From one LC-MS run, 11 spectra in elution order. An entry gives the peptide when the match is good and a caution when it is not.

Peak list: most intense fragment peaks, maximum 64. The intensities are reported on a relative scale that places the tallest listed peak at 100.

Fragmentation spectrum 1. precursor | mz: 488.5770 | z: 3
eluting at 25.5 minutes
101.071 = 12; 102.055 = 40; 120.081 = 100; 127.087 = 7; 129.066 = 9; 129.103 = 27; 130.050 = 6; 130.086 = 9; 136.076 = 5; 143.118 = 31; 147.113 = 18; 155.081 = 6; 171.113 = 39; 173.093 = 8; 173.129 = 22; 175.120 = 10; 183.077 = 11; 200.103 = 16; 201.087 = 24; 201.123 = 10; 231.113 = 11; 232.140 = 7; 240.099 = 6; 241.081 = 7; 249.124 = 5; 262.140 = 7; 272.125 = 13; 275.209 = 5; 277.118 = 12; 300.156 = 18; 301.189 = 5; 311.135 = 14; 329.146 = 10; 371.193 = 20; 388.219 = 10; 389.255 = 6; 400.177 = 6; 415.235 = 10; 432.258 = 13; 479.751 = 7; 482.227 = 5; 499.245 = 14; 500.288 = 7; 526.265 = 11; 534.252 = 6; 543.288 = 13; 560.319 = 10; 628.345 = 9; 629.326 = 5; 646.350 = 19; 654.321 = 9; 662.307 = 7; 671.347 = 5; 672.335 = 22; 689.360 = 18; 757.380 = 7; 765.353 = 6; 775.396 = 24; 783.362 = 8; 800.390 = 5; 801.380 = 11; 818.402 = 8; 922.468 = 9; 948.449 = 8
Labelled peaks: y1 147.113, y3 432.258, y4 560.319, y5 689.360, y6 818.402, b2 171.113, b3 300.156, b4 371.193, y1-H2O 129.103, y1-NH3 130.086, y2-NH3 301.189, y3-NH3 415.235, y4-NH3 543.288, y5-H2O 671.347, y5-NH3 672.335, y6-H2O 800.390, y6-NH3 801.380, y7-NH3 948.449, b5-NH3 482.227, a2 143.118, internal AE-CO 173.093, internal AE-H2O 183.077, internal AQ 200.103, internal AE 201.087, internal FE-CO 249.124, internal AEA 272.125, internal FE 277.118, internal EAQ-H2O 311.135, internal EAQ 329.146, imm Q 101.071, imm E 102.055, imm F 120.081
Proposed peptide: VAEAQFEEQNK[Carbamyl]K
Estimated probability: 90%
Other candidates: none
Mass error: +2.7 ppm | Matched intensity: 66% | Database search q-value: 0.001

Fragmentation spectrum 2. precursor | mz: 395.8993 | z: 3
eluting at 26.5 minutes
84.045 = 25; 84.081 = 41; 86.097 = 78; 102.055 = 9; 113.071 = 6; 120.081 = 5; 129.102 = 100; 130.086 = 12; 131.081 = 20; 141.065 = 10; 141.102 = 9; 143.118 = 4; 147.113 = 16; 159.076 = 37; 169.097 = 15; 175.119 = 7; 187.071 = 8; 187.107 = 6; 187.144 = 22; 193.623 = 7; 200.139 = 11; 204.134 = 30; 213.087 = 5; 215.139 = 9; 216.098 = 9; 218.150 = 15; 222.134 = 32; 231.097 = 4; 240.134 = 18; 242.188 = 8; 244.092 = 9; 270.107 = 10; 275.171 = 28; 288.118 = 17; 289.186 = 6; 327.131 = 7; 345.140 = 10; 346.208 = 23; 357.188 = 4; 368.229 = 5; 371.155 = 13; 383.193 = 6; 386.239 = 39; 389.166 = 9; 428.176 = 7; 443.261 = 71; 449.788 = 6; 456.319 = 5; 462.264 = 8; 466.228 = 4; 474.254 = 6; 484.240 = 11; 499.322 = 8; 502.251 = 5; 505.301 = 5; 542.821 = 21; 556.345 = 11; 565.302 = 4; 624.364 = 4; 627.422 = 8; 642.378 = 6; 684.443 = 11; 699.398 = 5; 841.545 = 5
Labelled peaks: y1 147.113, y2 218.150, y3 289.186, y4 386.239, y4(2+) 193.623, y5 499.322, y6 684.443, y8(2+) 449.788, y10(2+) 542.821, b2 159.076, b3 288.118, b4 389.166, b5 502.251, y1-H2O 129.102, y1-NH3 130.086, y2-H2O 200.139, y4-H2O 368.229, y9-H2O(2+) 505.301, b2-H2O 141.065, b3-H2O 270.107, b4-H2O 371.155, b5-H2O 484.240, a2 131.081, a5 474.254, internal PAA 240.134, imm E-H2O 84.045, imm K-NH3 84.081, imm L/I 86.097, imm E 102.055
Proposed peptide: TGETIK[Carbamidomethyl]IPAAK
Estimated probability: 70%
Other candidates: none

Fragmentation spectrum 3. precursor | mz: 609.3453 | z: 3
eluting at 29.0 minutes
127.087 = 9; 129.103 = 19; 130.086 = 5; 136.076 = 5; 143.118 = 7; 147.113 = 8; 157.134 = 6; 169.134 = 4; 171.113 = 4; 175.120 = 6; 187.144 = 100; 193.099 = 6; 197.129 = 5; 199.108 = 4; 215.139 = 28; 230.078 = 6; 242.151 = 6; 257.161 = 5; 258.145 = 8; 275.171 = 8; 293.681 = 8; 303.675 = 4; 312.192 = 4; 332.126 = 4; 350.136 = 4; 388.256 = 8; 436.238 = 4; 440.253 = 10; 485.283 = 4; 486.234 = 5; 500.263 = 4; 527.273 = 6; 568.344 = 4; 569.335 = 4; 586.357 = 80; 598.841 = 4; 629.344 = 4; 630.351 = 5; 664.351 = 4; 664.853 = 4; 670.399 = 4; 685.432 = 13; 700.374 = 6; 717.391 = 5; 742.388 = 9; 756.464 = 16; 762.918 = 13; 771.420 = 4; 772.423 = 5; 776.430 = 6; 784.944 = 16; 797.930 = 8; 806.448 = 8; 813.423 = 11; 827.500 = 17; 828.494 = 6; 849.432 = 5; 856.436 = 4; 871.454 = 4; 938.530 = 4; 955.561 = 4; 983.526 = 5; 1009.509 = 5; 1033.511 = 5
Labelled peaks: y1 147.113, y2 275.171, y3 388.256, y5 586.357, y5(2+) 293.681, y6 685.432, y7 756.464, y8 827.500, y9 955.561, y14(2+) 806.448, b2 215.139, b6 700.374, b7 871.454, b7(2+) 436.238, b8(2+) 500.263, b14(2+) 776.430, y1-H2O 129.103, y1-NH3 130.086, y2-H2O 257.161, y2-NH3 258.145, y5-H2O 568.344, y5-NH3 569.335, y9-NH3 938.530, y14-NH3(2+) 797.930, b2-H2O 197.129, b9-NH3(2+) 527.273, a2 187.144, internal AV-CO 143.118, internal AV 171.113, internal PT 199.108, internal ND 230.078, internal LQ 242.151, internal PTL 312.192, internal PTLQ 440.253, internal NDKQ 486.234
Proposed peptide: TLNDKQK[Carbamyl]QAAVPTLQK
Estimated probability: 85%
Other candidates: none
Mass error: +4.5 ppm | Matched intensity: 72% | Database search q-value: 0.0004

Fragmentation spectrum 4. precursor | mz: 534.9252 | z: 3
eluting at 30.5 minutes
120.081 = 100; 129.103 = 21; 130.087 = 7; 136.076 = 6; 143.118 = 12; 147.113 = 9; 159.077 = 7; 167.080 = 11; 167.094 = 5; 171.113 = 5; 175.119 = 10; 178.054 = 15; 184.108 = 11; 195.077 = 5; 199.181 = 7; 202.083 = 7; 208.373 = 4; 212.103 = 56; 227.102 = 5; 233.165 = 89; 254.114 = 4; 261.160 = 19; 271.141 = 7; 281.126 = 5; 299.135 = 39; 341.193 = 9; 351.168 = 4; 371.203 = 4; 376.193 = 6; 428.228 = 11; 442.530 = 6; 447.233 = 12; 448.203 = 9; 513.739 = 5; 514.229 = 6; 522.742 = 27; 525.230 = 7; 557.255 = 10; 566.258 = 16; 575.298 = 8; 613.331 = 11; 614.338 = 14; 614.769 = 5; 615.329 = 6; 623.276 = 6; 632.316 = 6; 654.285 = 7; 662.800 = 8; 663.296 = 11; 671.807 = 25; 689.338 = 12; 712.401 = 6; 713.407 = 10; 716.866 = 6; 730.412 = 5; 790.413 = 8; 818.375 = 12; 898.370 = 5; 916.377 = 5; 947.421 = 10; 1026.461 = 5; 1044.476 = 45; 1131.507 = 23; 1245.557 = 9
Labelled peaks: y1 147.113, y2 341.193, y3 428.228, y4 575.298, y5 689.338, y6 818.375, y7 947.421, y8 1044.476, y8(2+) 522.742, y9 1131.507, y9(2+) 566.258, y10 1245.557, y10(2+) 623.276, y11(2+) 671.807, y11(3+) 448.203, b2 261.160, y1-H2O 129.103, y1-NH3 130.087, y8-H2O 1026.461, y8-H2O(2+) 513.739, y8-NH3(2+) 514.229, y9-H2O(2+) 557.255, y10-NH3(2+) 614.769, y11-H2O(2+) 662.800, y11-NH3(2+) 663.296, a2 233.165, internal PN-CO 184.108, internal NS 202.083, internal PN 212.103, internal PE 227.102, internal PNS-H2O 281.126, internal PNS 299.135, internal PNSPE 525.230, imm F 120.081
Proposed peptide: IFPNSPEENFSH[Carbamidomethyl]K
Estimated probability: 75%
Other candidates: none

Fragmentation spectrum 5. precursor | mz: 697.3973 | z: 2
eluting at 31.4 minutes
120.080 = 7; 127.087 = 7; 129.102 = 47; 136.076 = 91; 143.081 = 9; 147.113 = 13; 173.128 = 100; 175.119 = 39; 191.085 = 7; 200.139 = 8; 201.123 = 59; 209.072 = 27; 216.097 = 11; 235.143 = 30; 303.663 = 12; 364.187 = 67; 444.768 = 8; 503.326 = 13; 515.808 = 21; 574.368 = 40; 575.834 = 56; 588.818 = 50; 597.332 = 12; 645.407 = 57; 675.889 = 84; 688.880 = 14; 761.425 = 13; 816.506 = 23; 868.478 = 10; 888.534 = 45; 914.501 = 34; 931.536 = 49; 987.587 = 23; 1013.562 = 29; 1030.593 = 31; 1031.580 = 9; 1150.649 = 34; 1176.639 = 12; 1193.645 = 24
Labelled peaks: y1 175.119, y4 503.326, y5 574.368, y6 645.407, y7 816.506, y8 931.536, y9 1030.593, y9(2+) 515.808, y10 1193.645, y10(2+) 597.332, b2 201.123, b3 364.187, y8-NH3 914.501, y9-NH3 1013.562, y10-NH3 1176.639, y10-NH3(2+) 588.818, a2 173.128, precursor-NH3(2+) 688.880, internal AA 143.081, imm Y 136.076
Proposed peptide: SIYVDK[Carbamyl]AASLKR
Estimated probability: 90%
Other candidates: none
Mass error: +5.4 ppm | Matched intensity: 63% | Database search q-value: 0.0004

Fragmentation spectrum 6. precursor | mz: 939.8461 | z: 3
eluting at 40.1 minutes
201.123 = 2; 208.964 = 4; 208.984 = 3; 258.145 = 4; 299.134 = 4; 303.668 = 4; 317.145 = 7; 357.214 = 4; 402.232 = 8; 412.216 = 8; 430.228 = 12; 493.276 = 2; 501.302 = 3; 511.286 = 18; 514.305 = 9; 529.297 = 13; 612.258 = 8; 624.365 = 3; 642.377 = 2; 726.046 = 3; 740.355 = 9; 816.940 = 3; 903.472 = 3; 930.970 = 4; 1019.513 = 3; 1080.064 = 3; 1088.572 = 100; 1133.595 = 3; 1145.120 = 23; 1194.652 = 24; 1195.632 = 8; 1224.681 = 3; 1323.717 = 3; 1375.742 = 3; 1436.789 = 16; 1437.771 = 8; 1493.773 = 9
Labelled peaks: y5 514.305, y14 1436.789, y21(2+) 1088.572, y22(2+) 1145.120, y23(2+) 1194.652, b4 317.145, b5 430.228, b6 529.297, b7 642.377, y21-NH3(2+) 1080.064, b4-H2O 299.134, b5-H2O 412.216, b6-H2O 511.286, b7-H2O 624.365, a5 402.232, a6 501.302, internal EK 258.145, internal SGIV 357.214, internal PD[Carbamidomethyl]AAAE 612.258
Proposed peptide: TASGIVIPD[Carbamidomethyl]AAAEKPDQGEVLAIGPGKR
Estimated probability: 15%
Other candidates: TASGIVIPDAAAE[Carbamidomethyl]KPDQGEVLAIGPGKR (15%)
The fragments leave the site open.

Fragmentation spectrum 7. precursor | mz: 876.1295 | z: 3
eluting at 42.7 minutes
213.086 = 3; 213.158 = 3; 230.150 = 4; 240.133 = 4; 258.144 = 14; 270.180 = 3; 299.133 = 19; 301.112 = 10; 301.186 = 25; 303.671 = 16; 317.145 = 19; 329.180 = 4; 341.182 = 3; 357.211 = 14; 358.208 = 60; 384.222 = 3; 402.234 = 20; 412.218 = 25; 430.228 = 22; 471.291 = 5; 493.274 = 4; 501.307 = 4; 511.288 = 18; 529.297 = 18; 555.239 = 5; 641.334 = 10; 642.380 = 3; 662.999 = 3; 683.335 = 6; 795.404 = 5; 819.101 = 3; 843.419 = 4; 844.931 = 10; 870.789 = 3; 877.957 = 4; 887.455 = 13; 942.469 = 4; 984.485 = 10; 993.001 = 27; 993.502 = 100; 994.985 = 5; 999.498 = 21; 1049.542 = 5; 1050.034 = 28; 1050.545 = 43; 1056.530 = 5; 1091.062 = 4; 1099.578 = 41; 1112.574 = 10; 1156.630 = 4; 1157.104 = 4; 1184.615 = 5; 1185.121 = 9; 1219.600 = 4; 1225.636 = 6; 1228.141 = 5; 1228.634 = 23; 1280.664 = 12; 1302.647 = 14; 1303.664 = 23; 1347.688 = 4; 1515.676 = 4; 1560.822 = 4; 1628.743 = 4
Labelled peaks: y3 301.186, y4 358.208, y5 471.291, y20(2+) 993.001, y21(2+) 1049.542, b4 317.145, b5 430.228, b6 529.297, b7 642.380, y4-NH3 341.182, y18-H2O(2+) 877.957, y20-NH3(2+) 984.485, b4-H2O 299.133, b5-H2O 412.218, b6-H2O 511.288, a5 402.234, internal SGI-H2O 240.133, internal SGI 258.144, internal GIV 270.180, internal AEK 329.180, internal SGIV 357.211, internal PDAAAE 555.239
Proposed peptide: TASGIVIPDAAAEKPDQGEVLAIGPGK plus a sodium ion in place of a proton (+21.982 Da), site not determined
Estimated probability: 40%
Other candidates: none

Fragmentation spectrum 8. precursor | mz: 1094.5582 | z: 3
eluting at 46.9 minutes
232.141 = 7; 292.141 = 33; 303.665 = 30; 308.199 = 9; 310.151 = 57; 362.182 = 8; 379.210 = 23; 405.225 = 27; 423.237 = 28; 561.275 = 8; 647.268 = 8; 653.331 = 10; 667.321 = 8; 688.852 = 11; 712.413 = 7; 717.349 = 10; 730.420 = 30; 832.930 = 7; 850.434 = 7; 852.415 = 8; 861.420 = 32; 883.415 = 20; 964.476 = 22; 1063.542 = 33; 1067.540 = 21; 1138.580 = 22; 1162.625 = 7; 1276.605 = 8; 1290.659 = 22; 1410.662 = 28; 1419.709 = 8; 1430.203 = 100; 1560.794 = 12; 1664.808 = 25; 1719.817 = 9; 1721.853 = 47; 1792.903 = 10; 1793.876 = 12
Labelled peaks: y4 561.275, y6 852.415, y11 1410.662, y14 1721.853, y14(2+) 861.420, y15 1792.903, y22(2+) 1276.605, y25(2+) 1430.203, b3 310.151, b4 423.237, b7 730.420, b12(2+) 653.331, b13(2+) 688.852, b15 1560.794, b3-H2O 292.141, b4-H2O 405.225, b7-H2O 712.413, internal LPP 308.199, internal PYAEDA 647.268
Proposed peptide: AHTLPPLPYAEDALAPTISQETIQYH[Carbamidomethyl]YGK
Estimated probability: 25%
Other candidates: AHTLPPLPYAEDALAPTISQE[Carbamidomethyl]TIQYHYGK (10%)
The fragments leave the site open.

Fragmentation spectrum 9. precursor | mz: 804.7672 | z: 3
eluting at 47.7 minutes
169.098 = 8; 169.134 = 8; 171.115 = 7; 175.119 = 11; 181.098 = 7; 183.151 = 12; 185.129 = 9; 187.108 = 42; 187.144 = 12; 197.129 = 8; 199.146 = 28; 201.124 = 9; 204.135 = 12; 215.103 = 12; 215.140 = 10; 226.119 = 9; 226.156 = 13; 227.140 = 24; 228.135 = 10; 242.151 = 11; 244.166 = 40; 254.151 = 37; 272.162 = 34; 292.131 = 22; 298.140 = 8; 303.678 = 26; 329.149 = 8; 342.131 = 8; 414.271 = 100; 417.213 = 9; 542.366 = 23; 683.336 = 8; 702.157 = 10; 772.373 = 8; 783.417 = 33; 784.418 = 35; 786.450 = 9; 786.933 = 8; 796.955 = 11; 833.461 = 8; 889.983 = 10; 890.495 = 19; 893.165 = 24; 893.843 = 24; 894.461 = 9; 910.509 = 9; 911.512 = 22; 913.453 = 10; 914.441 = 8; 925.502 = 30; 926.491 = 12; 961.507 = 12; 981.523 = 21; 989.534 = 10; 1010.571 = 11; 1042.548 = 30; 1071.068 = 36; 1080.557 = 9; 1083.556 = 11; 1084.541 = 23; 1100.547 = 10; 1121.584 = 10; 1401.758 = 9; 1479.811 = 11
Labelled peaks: y2 204.135, y4 414.271, y5 542.366, y13 1479.811, y14(2+) 796.955, y16(2+) 889.983, y17(2+) 925.502, y18(2+) 989.534, y19(2+) 1071.068, y20(2+) 1121.584, b1 171.115, b2 272.162, b9 1080.557, y2-NH3 187.108, b2-H2O 254.151, b3-H2O 417.213, a2 244.166
Proposed peptide: [Carbamidomethyl]-ITYQADALFDFDKATLKPLGK
Estimated probability: 80%
Other candidates: none

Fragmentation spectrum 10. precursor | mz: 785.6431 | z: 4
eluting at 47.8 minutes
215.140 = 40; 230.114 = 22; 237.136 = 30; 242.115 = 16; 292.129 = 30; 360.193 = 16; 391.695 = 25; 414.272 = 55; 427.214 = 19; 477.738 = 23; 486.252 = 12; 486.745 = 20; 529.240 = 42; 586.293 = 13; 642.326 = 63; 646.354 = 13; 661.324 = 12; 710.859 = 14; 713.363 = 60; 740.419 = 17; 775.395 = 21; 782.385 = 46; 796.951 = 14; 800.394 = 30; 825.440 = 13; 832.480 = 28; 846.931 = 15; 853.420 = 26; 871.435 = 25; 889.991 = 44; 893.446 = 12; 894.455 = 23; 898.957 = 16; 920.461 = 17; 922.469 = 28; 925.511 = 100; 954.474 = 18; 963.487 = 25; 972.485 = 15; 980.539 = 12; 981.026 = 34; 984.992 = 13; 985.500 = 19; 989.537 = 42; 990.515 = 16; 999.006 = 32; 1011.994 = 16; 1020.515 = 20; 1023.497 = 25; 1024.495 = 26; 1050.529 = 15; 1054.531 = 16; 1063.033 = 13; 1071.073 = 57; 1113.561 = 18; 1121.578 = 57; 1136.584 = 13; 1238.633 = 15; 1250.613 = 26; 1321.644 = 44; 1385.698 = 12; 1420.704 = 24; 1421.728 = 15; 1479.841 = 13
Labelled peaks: y5 646.354, y6 775.395, y14(2+) 846.931, y15(2+) 920.461, y16(2+) 984.992, y17(2+) 1020.515, b2 237.136, b4 529.240, b5 642.326, b6 713.363, b7 800.394, b8 871.435, b9 972.485, b9(2+) 486.745, b11(2+) 586.293, y17-NH3(2+) 1011.994, b7-H2O 782.385, b7-H2O(2+) 391.695, b8-H2O 853.420, b8-H2O(2+) 427.214, b9-H2O 954.474, b9-H2O(2+) 477.738, internal ASA 230.114, y16(2+) 13C 985.500
Proposed peptide: HVYEIASATQAEFAKVAE[Carbamidomethyl]AQYEEQNKK
Estimated probability: 50%
Other candidates: HVYEIASATQAEFAK[Carbamidomethyl]VAEAQYEEQNKK (15%)
The fragments leave the site open.

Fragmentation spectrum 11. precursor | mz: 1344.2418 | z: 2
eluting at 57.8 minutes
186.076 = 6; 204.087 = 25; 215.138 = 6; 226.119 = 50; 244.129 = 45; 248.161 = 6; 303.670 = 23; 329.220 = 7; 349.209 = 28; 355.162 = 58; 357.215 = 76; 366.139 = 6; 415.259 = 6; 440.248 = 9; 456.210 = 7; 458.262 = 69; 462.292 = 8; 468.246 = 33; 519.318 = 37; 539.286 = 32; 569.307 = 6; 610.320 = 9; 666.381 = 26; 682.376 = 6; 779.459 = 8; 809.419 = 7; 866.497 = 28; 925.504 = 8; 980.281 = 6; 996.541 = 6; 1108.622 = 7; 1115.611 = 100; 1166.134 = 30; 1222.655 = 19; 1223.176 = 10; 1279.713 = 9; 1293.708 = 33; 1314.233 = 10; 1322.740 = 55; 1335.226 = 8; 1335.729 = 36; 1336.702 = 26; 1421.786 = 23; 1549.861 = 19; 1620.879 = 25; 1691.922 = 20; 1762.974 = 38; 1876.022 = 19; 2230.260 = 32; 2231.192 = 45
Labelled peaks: y2 248.161, y3 349.209, y4 462.292, y5 519.318, y6 666.381, y7 779.459, y8 866.497, y10 1108.622, y11 1222.655, y12 1293.708, y13 1421.786, y14 1549.861, y15 1620.879, y16 1691.922, y17 1762.974, y18 1876.022, y21(2+) 1115.611, y22(2+) 1166.134, b2 244.129, b3 357.215, b4 458.262, b8 925.504, b9 996.541, b2-H2O 226.119, b4-H2O 440.248, a3 329.220, precursor-H2O(2+) 1335.226, precursor-NH3(2+) 1335.729, internal LT 215.138, internal PEQ 355.162, internal TPEQ 456.210, internal PEQI 468.246, internal PEQIA 539.286, internal PEQIAA 610.320
Proposed peptide: [Carbamyl]-SLLTPEQIAAAQKANLESLFGLTTK
Estimated probability: 90%
Other candidates: none
Mass error: +5.5 ppm | Matched intensity: 77% | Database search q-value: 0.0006

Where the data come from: Derived from Burkholderia sp. H5.7(2011). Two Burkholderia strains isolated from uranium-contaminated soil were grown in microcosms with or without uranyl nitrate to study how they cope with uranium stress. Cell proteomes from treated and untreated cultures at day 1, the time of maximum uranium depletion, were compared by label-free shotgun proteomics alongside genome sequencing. Recorded for this sample: strain: SRS-46; genome: SAMN08567954; material: cells; treatment: uranyl nitrate; dose: 1000 µM uranium; time: 1 day; medium: 4 M medium with 0.04% yeast extract. For digestion, trypsin was used. Note that the instrument was Q Exactive.